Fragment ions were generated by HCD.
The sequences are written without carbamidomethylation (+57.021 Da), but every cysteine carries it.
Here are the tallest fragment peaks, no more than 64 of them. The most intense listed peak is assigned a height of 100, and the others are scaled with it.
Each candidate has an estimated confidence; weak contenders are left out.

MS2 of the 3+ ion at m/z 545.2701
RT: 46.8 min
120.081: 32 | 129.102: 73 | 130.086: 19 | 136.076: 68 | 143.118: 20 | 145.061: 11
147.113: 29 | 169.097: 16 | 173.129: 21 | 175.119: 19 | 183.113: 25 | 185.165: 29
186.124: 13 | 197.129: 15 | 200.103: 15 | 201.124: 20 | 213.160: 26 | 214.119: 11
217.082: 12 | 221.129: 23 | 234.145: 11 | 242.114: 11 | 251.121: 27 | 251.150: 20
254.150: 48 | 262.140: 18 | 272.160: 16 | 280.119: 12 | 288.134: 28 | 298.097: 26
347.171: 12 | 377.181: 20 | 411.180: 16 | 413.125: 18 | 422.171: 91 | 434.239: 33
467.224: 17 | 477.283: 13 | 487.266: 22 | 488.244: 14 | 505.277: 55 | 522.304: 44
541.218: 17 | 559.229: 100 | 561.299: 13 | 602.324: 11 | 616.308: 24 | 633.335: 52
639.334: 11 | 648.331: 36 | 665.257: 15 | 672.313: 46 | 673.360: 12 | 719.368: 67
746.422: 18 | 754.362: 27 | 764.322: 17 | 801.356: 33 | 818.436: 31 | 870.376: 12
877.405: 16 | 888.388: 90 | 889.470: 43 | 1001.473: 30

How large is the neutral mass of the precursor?
1632.788 Da, where the mass equals 3 times (m/z − 1.00728).

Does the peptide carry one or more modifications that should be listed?
No, there is none to report.

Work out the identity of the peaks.
y1 +K 147.113; y2 +D 262.140; y3 +C 422.171; y4 +H 559.229; y4²⁺ 280.119; y5 +L 672.313; y6 +E 801.356; y7 +S 888.388; y8 +L 1001.473; b2 +KG 186.124; b4 +TF 434.239; b5 +A 505.277; b6 +Q 633.335; b7 +L 746.422; y1-H2O 129.102; y1-NH3 130.086; y4-H2O 541.218; y7-H2O 870.376; b2-NH3 169.097; b5-H2O 487.266; b6-NH3 616.308; a5 477.283; int(LS-CO) 173.129; int(LS-H2O) 183.113; int(AQ) 200.103; int(LS) 201.124; int(SE) 217.082; int(LH) 251.150; int(HC) 298.097; int(FAQ) 347.171; int(GTFA) 377.181; int(LHC) 411.180; int(HCD) 413.125; int(SELH) 467.224; imm F 120.081

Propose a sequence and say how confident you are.
KGTFAQLSELHCDK, probability 0.99

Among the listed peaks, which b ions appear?
b2, b4, b5, b6 and b7.

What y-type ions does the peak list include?
y1, y2, y3, y4, y5, y6, y7 and y8.

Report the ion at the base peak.
m/z 559.229 is assigned as y4, that is, the last 4 residues (HCDK), charge 1+.

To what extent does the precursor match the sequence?
The mass error is -2.8 ppm, as the calculated m/z is 545.2716.